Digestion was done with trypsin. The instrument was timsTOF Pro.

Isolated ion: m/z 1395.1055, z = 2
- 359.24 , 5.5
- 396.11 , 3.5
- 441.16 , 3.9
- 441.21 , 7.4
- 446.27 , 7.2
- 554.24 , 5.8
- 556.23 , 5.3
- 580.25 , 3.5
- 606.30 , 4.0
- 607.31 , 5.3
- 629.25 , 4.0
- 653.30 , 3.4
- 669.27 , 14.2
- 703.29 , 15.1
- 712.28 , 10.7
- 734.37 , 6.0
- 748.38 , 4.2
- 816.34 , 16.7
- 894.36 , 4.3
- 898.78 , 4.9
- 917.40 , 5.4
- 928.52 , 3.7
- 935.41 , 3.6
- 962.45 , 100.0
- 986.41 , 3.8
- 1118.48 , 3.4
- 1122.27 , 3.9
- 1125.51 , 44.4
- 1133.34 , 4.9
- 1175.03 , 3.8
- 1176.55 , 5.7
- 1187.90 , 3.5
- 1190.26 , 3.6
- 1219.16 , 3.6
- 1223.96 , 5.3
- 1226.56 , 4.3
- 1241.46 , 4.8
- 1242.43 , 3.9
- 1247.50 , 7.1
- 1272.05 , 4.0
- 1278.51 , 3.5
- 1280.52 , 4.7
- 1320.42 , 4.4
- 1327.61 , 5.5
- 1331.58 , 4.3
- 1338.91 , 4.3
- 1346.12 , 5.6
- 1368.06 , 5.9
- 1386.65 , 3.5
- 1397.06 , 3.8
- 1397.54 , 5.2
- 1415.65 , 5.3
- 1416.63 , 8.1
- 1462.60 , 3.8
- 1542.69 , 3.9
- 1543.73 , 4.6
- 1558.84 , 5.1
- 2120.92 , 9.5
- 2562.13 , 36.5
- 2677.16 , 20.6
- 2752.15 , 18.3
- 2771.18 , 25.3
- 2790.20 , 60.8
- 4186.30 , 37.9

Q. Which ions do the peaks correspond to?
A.
359.24	y3
446.27	y4
606.30	y5
734.37	y6
962.45	y8
1125.51	y9
1226.56	y10
1327.61	y11
1542.69	y14
2120.92	y20
1118.48	y21 2+
1175.03	y22 2+
441.16	b4
554.24	b5
669.27	b6
816.34	b7
917.40	b8
1247.50	b12
1462.60	b15
1272.05	y24-H2O 2+
986.41	b9-H2O

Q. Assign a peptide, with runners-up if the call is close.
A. [Acetyl]-ADPDLDFTSGDAGASTTYPMQC[Carbamidomethyl]SALR (99%)

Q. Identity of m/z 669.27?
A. m/z 669.27 is assigned as b6, that is, the first 6 residues (ADPDLD), charge 1+.

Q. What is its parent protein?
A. Eukaryotic translation initiation factor 5A (LOC113042386, A0A6P6JC12, Carassius auratus), residues 2 to 27; the same sequence is also encoded elsewhere (other genes: 6).

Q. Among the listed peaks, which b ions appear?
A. b4, b5, b6, b7, b8, b12 and b15.

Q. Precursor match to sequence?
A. The calculated m/z equals 1395.1051; accordingly, the error equals +0.3 ppm.